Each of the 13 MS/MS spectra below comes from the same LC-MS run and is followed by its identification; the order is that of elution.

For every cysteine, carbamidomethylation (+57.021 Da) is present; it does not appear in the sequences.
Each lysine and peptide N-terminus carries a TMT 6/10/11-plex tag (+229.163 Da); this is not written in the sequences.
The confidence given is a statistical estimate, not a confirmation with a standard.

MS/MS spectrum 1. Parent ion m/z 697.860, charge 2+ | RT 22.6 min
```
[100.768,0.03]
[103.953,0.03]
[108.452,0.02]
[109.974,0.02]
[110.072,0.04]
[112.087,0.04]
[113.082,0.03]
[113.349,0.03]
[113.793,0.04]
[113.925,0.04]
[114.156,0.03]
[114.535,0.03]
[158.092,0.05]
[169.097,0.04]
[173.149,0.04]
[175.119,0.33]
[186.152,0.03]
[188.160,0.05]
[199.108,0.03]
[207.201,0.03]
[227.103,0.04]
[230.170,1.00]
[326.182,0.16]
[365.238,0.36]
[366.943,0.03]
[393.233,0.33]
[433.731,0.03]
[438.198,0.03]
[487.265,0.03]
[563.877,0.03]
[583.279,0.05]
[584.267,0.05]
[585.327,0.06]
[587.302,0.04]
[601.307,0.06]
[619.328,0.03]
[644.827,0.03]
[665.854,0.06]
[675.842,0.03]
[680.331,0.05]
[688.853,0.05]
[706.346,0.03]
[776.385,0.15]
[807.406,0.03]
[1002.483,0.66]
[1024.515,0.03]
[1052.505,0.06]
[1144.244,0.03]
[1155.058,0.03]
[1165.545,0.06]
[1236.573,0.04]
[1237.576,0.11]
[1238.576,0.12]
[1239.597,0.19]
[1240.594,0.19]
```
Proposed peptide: YPESTTGSPAR
Assignment confidence: near certain
Elemental formula: C57[13C]4H96N15[15N]O21; Species: Rattus norvegicus; Order not fixed by the main ion series: P2-E3, S4-T5, G7-S8, P9-A10
Annotation:
imm. R-NH3	112.087
y1-NH3+	158.092
int PA	169.097
y1+	175.119
int PE-CO	199.108
int PE	227.103
cleaved tag	230.170
y3-NH3+	326.182
a1+	365.238
b1+	393.233
y5+	487.265
b3+	619.328
precursor-H2O++	688.853
y8+	776.385
b5+	807.406
y10+	1002.483
a8+	1024.515
b8+	1052.505

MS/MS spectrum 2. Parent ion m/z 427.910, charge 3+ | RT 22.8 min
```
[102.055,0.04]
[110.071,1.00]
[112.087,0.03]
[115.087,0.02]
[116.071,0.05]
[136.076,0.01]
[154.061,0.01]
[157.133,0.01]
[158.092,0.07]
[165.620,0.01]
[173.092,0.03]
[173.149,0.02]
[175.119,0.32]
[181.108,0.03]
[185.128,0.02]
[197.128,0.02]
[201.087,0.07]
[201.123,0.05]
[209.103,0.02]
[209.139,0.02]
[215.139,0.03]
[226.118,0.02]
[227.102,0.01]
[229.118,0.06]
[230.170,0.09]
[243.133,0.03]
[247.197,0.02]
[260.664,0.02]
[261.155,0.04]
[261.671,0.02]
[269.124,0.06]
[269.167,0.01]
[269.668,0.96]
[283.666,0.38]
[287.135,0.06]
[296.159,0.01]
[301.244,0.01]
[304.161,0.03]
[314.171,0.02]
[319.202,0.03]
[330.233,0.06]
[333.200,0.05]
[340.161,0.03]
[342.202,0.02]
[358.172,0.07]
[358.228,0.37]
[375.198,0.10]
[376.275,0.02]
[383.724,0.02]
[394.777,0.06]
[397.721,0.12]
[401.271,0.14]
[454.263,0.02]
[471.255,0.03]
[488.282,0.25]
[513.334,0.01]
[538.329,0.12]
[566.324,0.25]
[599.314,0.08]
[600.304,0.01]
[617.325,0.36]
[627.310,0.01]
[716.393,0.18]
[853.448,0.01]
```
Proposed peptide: QAHVELAER
Assignment confidence: near certain
Elemental formula: C52[13C]4H93N16[15N]O17; Species: Rattus norvegicus; Order not fixed by the main ion series: none
Annotation:
imm. E	102.055
imm. H	110.071
imm. R-NH3	112.087
int LA-CO	157.133
y1-NH3+	158.092
int AE-CO	173.092
y1+	175.119
int AH-CO	181.108
int LA	185.128
int AE	201.087
int VE-CO	201.123
int AH	209.103
int EL-CO	215.139
int VE	229.118
cleaved tag	230.170
int EL	243.133
b3++	283.666
y2-NH3+	287.135
int ELA-H2O	296.159
y2+	304.161
int ELA	314.171
a1+	330.233
b4++	333.200
int VEL	342.202
y3-NH3+	358.172
b1+	358.228
y3+	375.198
b5++	397.721
a2+	401.271
b6++	454.263
y4-NH3+	471.255
y4+	488.282
a3+	538.329
b3+	566.324
y5-H2O+	599.314
y5-NH3+	600.304
y5+	617.325
y6+	716.393
y7+	853.448

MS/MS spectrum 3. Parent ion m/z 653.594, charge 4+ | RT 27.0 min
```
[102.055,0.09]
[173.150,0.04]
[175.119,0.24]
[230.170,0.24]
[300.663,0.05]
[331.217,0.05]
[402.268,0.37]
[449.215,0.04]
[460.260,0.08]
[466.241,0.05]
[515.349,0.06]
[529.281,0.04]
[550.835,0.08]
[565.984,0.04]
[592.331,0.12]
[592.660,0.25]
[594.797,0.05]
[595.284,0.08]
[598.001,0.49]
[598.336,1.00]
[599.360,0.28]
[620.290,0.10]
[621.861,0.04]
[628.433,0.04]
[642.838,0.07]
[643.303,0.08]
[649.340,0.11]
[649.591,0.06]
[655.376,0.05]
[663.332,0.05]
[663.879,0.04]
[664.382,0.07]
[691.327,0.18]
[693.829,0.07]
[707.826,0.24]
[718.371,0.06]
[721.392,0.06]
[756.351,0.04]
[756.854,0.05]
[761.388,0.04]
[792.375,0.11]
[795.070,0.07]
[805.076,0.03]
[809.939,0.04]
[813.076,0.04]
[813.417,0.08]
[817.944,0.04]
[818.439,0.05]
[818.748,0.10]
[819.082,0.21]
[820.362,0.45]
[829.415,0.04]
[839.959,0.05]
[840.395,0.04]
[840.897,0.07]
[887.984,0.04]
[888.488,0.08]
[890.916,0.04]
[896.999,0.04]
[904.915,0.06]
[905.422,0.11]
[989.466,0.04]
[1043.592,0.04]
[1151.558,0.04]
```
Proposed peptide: TECAEPPRDEPPAEGTLKR
Assignment confidence: near certain
Elemental formula: C105[13C]8H185N29[15N]2O37S; Species: Rattus norvegicus; Order not fixed by the main ion series: P6-R8, P12-A13, G15-K18
Annotation:
imm. E	102.055
y1+	175.119
cleaved tag	230.170
b1+	331.217
y5++	402.268
b2+	460.260
int PPRD	466.241
y2-NH3+	515.349
y8++	550.835
int PPRDE	595.284
y14+++	598.001
y14+++ isotope	598.336
y9++	599.360
b3+	620.290
y3-NH3+	628.433
b9++	643.303
precursor-NH3++++	649.340
precursor-NH3++++ isotope	649.591
a4+	663.332
y10++	663.879
y10++ isotope	664.382
b4+	691.327
b10++	707.826
y11++	721.392
b11++	756.351
b11++ isotope	756.854
a5+	792.375
b5+	820.362
b13++	840.395
b13++ isotope	840.897
y14-NH3++	887.984
y14-NH3++ isotope	888.488
b14++	904.915
b14++ isotope	905.422

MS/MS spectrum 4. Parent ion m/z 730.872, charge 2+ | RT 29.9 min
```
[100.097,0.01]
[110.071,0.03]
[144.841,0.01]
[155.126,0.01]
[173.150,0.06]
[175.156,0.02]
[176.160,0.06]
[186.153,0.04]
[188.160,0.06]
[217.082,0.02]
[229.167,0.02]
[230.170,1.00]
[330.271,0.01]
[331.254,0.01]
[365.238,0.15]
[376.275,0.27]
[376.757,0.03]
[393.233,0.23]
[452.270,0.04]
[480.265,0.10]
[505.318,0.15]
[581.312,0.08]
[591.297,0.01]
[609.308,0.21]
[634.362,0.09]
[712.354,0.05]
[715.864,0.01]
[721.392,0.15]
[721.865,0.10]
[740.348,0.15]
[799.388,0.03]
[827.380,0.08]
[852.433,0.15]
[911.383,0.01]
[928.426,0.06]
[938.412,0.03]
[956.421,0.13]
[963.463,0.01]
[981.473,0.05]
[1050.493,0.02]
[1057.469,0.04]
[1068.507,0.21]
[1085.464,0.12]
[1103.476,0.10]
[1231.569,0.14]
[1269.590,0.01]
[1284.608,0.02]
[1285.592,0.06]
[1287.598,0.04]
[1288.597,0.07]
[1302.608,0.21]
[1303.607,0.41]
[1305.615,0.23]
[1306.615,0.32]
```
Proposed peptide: YSEMSEEK
Assignment confidence: near certain
Elemental formula: C57[13C]8H103N11[15N]2O22S; Order not fixed by the main ion series: none
Annotation:
int SE	217.082
cleaved tag	230.170
a1+	365.238
y1+	376.275
b1+	393.233
a2+	452.270
b2+	480.265
y2+	505.318
a3+	581.312
b3-H2O+	591.297
b3+	609.308
y3+	634.362
a4+	712.354
y4+	721.392
precursor-H2O++	721.865
b4+	740.348
a5+	799.388
b5+	827.380
y5+	852.433
a6+	928.426
b6-H2O+	938.412
b6+	956.421
y6-H2O+	963.463
y6+	981.473
y7-H2O+	1050.493
a7+	1057.469
y7+	1068.507
b7+	1085.464

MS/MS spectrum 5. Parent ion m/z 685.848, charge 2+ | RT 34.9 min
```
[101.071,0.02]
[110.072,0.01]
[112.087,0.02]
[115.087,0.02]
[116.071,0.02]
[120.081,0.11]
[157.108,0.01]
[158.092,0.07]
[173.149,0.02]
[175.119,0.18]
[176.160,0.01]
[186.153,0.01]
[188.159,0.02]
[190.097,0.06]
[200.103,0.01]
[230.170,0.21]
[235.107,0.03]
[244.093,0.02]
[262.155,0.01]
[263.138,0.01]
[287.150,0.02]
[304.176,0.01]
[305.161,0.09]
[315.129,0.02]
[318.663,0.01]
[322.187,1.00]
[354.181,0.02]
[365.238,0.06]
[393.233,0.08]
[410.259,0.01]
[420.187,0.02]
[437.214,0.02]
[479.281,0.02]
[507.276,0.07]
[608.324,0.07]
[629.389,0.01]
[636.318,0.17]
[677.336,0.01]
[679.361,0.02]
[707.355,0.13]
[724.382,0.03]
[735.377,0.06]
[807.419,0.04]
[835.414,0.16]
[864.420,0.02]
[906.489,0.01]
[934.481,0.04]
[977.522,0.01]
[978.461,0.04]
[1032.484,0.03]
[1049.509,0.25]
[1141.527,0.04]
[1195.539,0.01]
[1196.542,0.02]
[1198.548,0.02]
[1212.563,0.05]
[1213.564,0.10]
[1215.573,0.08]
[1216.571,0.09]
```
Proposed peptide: YNEAQVDFR
Assignment confidence: near certain
Elemental formula: C58[13C]4H92N15[15N]O19; Order not fixed by the main ion series: none
Annotation:
imm. Q	101.071
imm. R-NH3	112.087
imm. F	120.081
y1-H2O+	157.108
y1-NH3+	158.092
y1+	175.119
int AQ	200.103
cleaved tag	230.170
int NE	244.093
y2-H2O+	304.176
y2-NH3+	305.161
int NEA	315.129
y2+	322.187
a1+	365.238
b1+	393.233
y3-NH3+	420.187
y3+	437.214
a2+	479.281
b2+	507.276
a3+	608.324
b3+	636.318
precursor-NH3++	677.336
a4+	679.361
b4+	707.355
y6+	735.377
a5+	807.419
b5+	835.414
y7+	864.420
a6+	906.489
b6+	934.481
y8+	978.461
b7-NH3+	1032.484
b7+	1049.509

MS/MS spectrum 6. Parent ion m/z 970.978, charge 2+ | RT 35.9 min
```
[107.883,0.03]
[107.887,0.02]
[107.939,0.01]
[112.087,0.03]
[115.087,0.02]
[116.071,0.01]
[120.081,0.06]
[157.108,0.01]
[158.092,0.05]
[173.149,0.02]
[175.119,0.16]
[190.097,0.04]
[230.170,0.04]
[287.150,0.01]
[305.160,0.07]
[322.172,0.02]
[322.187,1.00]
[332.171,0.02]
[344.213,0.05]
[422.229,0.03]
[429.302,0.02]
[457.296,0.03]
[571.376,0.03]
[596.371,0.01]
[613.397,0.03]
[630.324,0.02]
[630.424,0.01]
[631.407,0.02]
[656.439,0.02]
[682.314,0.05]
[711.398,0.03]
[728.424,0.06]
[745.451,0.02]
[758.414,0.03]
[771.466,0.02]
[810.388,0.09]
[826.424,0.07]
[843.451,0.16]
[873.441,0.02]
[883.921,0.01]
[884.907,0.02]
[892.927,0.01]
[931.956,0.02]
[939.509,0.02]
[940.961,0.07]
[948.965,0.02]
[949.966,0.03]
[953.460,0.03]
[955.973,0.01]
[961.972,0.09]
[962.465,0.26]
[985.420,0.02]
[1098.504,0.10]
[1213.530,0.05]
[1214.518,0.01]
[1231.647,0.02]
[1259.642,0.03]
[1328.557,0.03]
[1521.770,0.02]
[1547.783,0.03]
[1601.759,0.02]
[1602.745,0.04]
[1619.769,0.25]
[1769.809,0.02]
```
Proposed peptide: NLRDDISSETSGDFR
Assignment confidence: near certain
Elemental formula: C77[13C]4H130N23[15N]O31; Species: Rattus norvegicus; Order not fixed by the main ion series: S7-E9, T10-D13
Annotation:
imm. R-NH3	112.087
imm. F	120.081
y1-H2O+	157.108
y1-NH3+	158.092
y1+	175.119
cleaved tag	230.170
y2-NH3+	305.160
y2+	322.187
b1+	344.213
a2+	429.302
b2+	457.296
b3-NH3+	596.371
b3+	613.397
b9++	630.324
y6+	682.314
b4-NH3+	711.398
b4+	728.424
b13++	810.388
b5-NH3+	826.424
b5+	843.451
b14++	883.921
b6-NH3+	939.509
precursor-H2O++	961.972
precursor-NH3++	962.465
y9+	985.420
y10+	1098.504
y11+	1213.530
a9+	1231.647
b9+	1259.642
y12+	1328.557
b13-H2O+	1601.759
b13-NH3+	1602.745
b13+	1619.769

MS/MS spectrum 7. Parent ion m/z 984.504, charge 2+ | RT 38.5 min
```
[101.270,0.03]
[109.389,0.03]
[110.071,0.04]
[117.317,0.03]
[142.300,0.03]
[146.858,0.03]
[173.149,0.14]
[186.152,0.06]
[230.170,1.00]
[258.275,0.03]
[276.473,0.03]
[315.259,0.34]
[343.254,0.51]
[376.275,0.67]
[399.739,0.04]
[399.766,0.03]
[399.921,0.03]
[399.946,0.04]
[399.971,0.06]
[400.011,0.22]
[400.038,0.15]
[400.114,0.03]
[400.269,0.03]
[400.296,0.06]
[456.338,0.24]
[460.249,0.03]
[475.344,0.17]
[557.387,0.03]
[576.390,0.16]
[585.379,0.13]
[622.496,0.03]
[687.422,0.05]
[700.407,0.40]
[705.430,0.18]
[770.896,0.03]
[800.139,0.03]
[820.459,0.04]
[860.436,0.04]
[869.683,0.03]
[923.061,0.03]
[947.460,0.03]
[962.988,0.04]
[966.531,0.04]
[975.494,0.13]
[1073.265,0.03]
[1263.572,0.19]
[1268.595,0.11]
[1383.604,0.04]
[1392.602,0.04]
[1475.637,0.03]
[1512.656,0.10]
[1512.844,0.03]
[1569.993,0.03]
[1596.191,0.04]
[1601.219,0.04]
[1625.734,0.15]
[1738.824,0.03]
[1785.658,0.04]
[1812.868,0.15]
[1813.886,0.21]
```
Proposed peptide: IIEDCSNSDETVK
Assignment confidence: near certain
Elemental formula: C76[13C]8H140N18[15N]2O31S; Species: Rattus norvegicus; Order not fixed by the main ion series: N7-S8
Annotation:
cleaved tag	230.170
a1+	315.259
b1+	343.254
y1+	376.275
b2+	456.338
y2+	475.344
a3+	557.387
y3+	576.390
b3+	585.379
y4-H2O+	687.422
b4+	700.407
y4+	705.430
y5+	820.459
b5+	860.436
b6+	947.460
precursor-H2O++	975.494
b9+	1263.572
y9+	1268.595
y10+	1383.604
b10+	1392.602
b11-H2O+	1475.637
y11+	1512.656
y12+	1625.734

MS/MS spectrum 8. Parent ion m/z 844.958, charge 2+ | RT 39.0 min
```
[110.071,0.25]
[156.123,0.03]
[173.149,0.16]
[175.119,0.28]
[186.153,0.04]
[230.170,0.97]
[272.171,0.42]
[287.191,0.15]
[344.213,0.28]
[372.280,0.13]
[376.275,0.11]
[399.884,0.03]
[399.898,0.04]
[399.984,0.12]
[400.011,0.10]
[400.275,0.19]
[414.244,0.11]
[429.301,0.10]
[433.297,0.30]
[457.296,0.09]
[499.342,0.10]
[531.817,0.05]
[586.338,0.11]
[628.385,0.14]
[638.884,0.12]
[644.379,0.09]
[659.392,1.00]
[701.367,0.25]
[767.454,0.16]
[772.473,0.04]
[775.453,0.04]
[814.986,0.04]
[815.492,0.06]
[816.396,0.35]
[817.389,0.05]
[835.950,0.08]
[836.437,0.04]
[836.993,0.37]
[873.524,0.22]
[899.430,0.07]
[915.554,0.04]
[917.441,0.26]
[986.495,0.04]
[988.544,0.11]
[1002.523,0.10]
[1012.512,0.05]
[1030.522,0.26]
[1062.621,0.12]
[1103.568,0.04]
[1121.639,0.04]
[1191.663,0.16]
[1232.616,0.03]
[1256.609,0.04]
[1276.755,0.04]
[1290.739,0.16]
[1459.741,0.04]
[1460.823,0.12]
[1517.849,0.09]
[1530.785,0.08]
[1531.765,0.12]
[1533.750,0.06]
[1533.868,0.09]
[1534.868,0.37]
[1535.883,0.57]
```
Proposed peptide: NLEDDTLPEGK
Assignment confidence: near certain
Elemental formula: C67[13C]8H123N15[15N]2O26; Order not fixed by the main ion series: P8-E9
Annotation:
cleaved tag	230.170
b1+	344.213
y1+	376.275
a2+	429.301
y2+	433.297
b2+	457.296
b3+	586.338
y4+	659.392
b4+	701.367
y5+	772.473
b5+	816.396
precursor-H2O++	835.950
precursor-NH3++	836.437
y6+	873.524
b6-H2O+	899.430
b6+	917.441
y7+	988.544
a7+	1002.523
b7-H2O+	1012.512
b7+	1030.522
y8+	1103.568
y9+	1232.616
b9+	1256.609
Probably mixed in: GIVEFSGKPAAR (2+, m/z 845.51): y1+ 175.119, b2+ 400.275, y4+ 414.244, b3+ 499.342, b4+ 628.385, b5+ 775.453, y7+ 915.554, y8+ 1062.621, y9+ 1191.663, b8+ 1276.755, y10+ 1290.739

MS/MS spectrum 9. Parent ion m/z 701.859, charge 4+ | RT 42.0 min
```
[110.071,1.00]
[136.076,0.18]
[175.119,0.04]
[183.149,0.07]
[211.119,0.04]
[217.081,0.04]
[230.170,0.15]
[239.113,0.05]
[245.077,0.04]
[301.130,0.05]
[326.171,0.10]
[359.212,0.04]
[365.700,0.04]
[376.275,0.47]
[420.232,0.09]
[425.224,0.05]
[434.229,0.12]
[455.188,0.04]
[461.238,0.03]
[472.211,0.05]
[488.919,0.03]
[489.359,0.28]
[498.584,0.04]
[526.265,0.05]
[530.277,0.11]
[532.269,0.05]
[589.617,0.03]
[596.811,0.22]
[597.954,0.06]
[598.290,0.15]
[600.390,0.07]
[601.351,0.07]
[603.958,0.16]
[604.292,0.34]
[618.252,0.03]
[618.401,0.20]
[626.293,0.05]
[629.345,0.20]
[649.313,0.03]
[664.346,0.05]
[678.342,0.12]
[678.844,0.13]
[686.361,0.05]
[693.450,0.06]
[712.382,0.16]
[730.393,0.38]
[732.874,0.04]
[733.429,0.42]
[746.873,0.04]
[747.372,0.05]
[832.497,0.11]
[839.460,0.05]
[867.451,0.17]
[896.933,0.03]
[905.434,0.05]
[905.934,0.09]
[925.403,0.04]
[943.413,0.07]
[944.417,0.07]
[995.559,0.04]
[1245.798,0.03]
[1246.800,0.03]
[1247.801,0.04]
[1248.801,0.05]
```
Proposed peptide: ENGVTHPIDYHTTDYVDEIK
Assignment confidence: near certain
Elemental formula: C119[13C]8H192N28[15N]2O41; Species: Rattus norvegicus; Order not fixed by the main ion series: N2-G3, P7-D9, T12-D14
Annotation:
imm. H	110.071
imm. Y	136.076
int TH-CO	211.119
int TD	217.081
cleaved tag	230.170
int TH	239.113
int DE	245.077
int YH	301.130
int PID	326.171
b1+	359.212
y1+	376.275
b6-H2O++	425.224
b6++	434.229
int HTTD	455.188
y2+	489.359
b3+	530.277
b9++	596.811
y3-H2O+	600.390
a4+	601.351
b14+++	603.958
b14+++ isotope	604.292
y3+	618.401
int PIDYH	626.293
b4+	629.345
b10++	678.342
b10++ isotope	678.844
b5-H2O+	712.382
b5+	730.393
y4+	733.429
b11++	746.873
b11++ isotope	747.372
y5+	832.497
a6+	839.460
b6+	867.451
b14++	905.434
b14++ isotope	905.934
y6+	995.559

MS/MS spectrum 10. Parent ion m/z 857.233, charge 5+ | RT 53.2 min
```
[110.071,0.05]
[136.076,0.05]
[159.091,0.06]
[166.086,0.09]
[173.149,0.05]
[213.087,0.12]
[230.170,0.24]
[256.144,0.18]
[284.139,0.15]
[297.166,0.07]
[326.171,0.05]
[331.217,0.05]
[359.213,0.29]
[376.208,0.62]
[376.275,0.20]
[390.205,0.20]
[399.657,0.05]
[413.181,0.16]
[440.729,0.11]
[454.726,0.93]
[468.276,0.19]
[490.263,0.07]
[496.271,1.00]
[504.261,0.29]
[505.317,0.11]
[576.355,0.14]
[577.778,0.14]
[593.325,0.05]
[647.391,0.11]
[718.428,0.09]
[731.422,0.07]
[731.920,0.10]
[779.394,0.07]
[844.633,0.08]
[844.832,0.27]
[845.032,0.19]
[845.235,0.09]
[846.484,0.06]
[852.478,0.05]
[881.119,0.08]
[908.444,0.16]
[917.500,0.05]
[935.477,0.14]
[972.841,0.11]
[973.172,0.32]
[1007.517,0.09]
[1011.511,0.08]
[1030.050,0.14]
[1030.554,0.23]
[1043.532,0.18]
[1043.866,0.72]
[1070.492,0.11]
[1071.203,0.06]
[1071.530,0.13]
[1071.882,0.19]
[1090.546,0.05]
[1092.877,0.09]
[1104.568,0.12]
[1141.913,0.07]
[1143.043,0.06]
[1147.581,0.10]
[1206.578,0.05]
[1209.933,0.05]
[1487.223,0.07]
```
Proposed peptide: EHPWEVM(+15.99)PDLYFYRDPEEIEKEEQAAAEK
Assignment confidence: near certain
Elemental formula: C185[13C]12H292N41[15N]3O60S; Order not fixed by the main ion series: P8-D9, L10-D15, P16-E18, I19-E20
Annotation:
imm. H	110.071
imm. Y	136.076
imm. W	159.091
int PD	213.087
cleaved tag	230.170
int PW-CO	256.144
int PW	284.139
b3++	297.166
int PDL	326.171
a1+	331.217
b1+	359.213
y1+	376.275
b4++	390.205
int PWE	413.181
b5++	454.726
a2+	468.276
b2+	496.271
b6++	504.261
y2+	505.317
y3+	576.355
b7++	577.778
b3+	593.325
y4+	647.391
y5+	718.428
y9++	731.422
y9++ isotope	731.920
y6+	846.484
y11++	852.478
b5+	908.444
y20+++	972.841
y20+++ isotope	973.172
b6+	1007.517
y14++	1030.050
y14++ isotope	1030.554
y22+++	1043.532
b7-CH4SO+	1090.546
y8+	1104.568

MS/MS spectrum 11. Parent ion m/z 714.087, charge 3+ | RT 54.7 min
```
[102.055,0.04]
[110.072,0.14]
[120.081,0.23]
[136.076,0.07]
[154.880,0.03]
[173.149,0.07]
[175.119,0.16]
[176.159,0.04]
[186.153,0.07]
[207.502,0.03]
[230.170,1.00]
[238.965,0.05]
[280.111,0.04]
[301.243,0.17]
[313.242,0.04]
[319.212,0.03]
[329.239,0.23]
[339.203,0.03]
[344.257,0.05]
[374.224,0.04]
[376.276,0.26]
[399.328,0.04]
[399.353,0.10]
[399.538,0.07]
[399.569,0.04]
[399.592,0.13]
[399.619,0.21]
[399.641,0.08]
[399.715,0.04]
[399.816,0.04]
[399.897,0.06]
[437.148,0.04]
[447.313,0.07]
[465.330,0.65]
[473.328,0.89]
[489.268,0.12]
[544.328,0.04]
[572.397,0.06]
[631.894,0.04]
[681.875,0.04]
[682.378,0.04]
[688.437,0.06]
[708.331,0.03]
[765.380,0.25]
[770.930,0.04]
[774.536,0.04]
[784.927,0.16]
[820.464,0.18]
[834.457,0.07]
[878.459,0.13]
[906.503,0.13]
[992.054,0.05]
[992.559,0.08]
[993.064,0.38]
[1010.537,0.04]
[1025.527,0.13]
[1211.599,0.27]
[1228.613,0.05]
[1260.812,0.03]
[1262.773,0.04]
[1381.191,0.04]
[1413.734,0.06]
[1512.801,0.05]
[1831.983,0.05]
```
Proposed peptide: VCFELFADKVPK
Assignment confidence: near certain
Elemental formula: C92[13C]12H165N18[15N]3O24S; Order not fixed by the main ion series: F3-E4, A7-D8
Annotation:
imm. E	102.055
imm. F	120.081
cleaved tag	230.170
a1+	301.243
b1+	329.239
y1+	376.276
int CFE	437.148
y4++	465.330
y2+	473.328
b2+	489.268
int ADK	544.328
y3+	572.397
y7++	631.894
y8++	688.437
b4+	765.380
b9++	784.927
b10++	834.457
b5+	878.459
y11++	906.503
b6+	1025.527
b8+	1211.599
y7+	1262.773

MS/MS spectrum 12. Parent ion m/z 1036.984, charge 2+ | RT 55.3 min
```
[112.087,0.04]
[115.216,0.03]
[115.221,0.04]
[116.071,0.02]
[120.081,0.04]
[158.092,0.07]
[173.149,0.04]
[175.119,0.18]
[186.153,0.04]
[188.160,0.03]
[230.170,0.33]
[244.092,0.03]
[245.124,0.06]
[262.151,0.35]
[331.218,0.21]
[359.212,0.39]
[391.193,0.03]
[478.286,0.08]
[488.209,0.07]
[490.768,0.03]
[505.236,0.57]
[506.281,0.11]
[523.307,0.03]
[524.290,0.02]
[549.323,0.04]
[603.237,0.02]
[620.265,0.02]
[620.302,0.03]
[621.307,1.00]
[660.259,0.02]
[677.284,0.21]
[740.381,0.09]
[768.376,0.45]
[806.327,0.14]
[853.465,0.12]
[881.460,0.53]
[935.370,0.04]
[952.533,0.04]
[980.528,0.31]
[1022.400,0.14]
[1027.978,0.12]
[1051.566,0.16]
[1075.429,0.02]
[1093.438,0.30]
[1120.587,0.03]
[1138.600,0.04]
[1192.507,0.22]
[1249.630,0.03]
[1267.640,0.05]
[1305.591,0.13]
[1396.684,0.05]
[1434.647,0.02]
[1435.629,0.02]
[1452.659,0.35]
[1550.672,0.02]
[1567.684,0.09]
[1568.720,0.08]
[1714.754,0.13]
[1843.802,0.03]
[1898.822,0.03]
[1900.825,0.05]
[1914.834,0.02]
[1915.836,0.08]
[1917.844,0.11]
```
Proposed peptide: EFDFLVASEEGDNESR
Assignment confidence: near certain
Elemental formula: C86[13C]4H134N21[15N]O34; Order not fixed by the main ion series: none
Annotation:
imm. R-NH3	112.087
imm. F	120.081
y1-NH3+	158.092
y1+	175.119
cleaved tag	230.170
int NE	244.092
y2-NH3+	245.124
y2+	262.151
a1+	331.218
b1+	359.212
y3+	391.193
a2+	478.286
y4-NH3+	488.209
y4+	505.236
b2+	506.281
y5-NH3+	603.237
y5+	620.265
b3+	621.307
y6-NH3+	660.259
y6+	677.284
a4+	740.381
b4+	768.376
y7+	806.327
a5+	853.465
b5+	881.460
y8+	935.370
a6+	952.533
b6+	980.528
y9+	1022.400
precursor-H2O++	1027.978
b7+	1051.566
y10-H2O+	1075.429
y10+	1093.438
b8-H2O+	1120.587
b8+	1138.600
y11+	1192.507
b9-H2O+	1249.630
b9+	1267.640
y12+	1305.591
b10+	1396.684
y13-H2O+	1434.647
y13-NH3+	1435.629
y13+	1452.659
y14-NH3+	1550.672
y14+	1567.684
b12+	1568.720
y15+	1714.754

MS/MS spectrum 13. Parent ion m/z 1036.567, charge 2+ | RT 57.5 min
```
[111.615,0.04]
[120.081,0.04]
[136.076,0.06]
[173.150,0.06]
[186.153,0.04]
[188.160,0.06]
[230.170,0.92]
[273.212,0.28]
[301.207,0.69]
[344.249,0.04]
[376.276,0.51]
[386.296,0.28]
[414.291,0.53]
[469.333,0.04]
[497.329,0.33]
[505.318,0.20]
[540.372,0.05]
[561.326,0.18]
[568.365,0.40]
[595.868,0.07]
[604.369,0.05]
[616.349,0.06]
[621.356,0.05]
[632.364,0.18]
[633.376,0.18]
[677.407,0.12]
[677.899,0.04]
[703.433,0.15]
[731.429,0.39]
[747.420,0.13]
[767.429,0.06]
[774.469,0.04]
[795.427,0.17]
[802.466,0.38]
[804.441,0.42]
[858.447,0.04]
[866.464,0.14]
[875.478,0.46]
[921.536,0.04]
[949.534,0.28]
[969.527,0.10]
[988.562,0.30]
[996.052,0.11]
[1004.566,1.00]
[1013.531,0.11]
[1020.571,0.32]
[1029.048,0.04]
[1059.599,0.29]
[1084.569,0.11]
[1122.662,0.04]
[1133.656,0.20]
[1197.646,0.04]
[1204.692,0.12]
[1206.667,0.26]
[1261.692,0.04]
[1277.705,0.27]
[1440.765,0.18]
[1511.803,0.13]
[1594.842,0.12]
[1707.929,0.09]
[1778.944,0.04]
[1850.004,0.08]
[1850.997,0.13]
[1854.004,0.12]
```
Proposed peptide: ALM(+15.99)AYAFALAGNQEK
Assignment confidence: near certain
Elemental formula: C88[13C]8H152N20[15N]2O26S; Order not fixed by the main ion series: none
Annotation:
imm. F	120.081
imm. Y	136.076
cleaved tag	230.170
a1+	273.212
b1+	301.207
y1+	376.276
a2+	386.296
b2+	414.291
b3-CH4SO+	497.329
y2+	505.318
b3+	561.326
b4-CH4SO+	568.365
a4+	604.369
y3-NH3+	616.349
b4+	632.364
y3+	633.376
b5-CH4SO+	731.429
y4+	747.420
a5+	767.429
b5+	795.427
b6-CH4SO+	802.466
y5+	804.441
y6-NH3+	858.447
b6+	866.464
y6+	875.478
b7-CH4SO+	949.534
y7+	988.562
precursor-CH4SO++	1004.566
b7+	1013.531
b8-CH4SO+	1020.571
y8+	1059.599
b8+	1084.569
b9-CH4SO+	1133.656
b9+	1197.646
b10-CH4SO+	1204.692
y9+	1206.667
y10+	1277.705
y11+	1440.765
y12+	1511.803
y13-CH4SO+	1594.842
y14-CH4SO+	1707.929

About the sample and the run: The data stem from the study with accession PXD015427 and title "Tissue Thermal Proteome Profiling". Organism: Rattus norvegicus. Cleavage enzyme: trypsin. MS/MS on Q Exactive, fragmentation by HCD.